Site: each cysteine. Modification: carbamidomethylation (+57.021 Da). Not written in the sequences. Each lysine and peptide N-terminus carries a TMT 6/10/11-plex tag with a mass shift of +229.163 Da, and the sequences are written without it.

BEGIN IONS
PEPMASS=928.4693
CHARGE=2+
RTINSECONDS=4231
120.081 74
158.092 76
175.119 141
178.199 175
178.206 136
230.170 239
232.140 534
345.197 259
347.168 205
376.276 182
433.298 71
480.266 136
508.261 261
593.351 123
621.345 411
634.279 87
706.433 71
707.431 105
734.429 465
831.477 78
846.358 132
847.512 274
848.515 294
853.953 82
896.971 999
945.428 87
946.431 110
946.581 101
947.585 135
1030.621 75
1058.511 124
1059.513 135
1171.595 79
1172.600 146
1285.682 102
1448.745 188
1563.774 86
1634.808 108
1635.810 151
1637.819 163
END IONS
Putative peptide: DYLLLVM(+15.99)EATDDGR
Confidence: firm
Mods: oxidation on M7
Formula: C77[13C]4H131N18[15N]O28S
Error: +0.2 ppm
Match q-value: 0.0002
Protein's organism: Mus musculus
Fragment matches: 158.092: y1-NH3, 175.119: y1, 230.170: cleaved tag, 232.140: y2, 345.197: b1, 347.168: y3, 480.266: a2, 508.261: b2, 593.351: a3, 621.345: b3, 634.279: y6, 706.433: a4, 734.429: b4, 846.358: y8-CH4SO, 847.512: b5, 848.515: b5 isotope, 945.428: y9-CH4SO, 946.581: b6, 1058.511: y10-CH4SO, 1059.513: y10-CH4SO isotope, 1171.595: y11-CH4SO

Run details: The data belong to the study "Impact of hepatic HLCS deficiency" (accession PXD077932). Sample source (organism): Mus musculus. Protease: trypsin. Instrument and fragmentation method: Orbitrap Fusion Lumos, HCD.